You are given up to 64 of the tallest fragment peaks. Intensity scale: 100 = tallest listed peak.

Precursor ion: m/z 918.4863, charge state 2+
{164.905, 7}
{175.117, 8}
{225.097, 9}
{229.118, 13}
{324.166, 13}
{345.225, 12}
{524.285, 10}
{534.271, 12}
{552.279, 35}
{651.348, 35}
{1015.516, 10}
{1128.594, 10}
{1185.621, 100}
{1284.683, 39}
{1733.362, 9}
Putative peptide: VEVSHVGLNDNVVEGLR
Conf.: very likely, 90%
Not ruled out: none
Modifications: none; Elemental formula: C78H130N24O27; Calculated mass: 1834.9537 Da; Mass error: +2.4 ppm; Explained intensity: 95%; Measured neutral mass: 1834.958 Da
Peak identities: {"175.117": "y1", "225.097": "int SH", "229.118": "b2", "324.166": "int VSH", "345.225": "y3", "524.285": "a5", "534.271": "b5-H2O", "552.279": "b5", "651.348": "b6", "1015.516": "y9", "1128.594": "y10", "1185.621": "y11", "1284.683": "y12"}

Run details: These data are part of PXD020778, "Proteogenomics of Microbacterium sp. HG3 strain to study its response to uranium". Taxonomy: Microbacterium sp. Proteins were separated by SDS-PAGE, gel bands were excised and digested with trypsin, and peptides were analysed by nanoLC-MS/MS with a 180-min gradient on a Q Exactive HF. The sample: strain: HG3. Digest: trypsin. Instrument of acquisition: Q Exactive HF.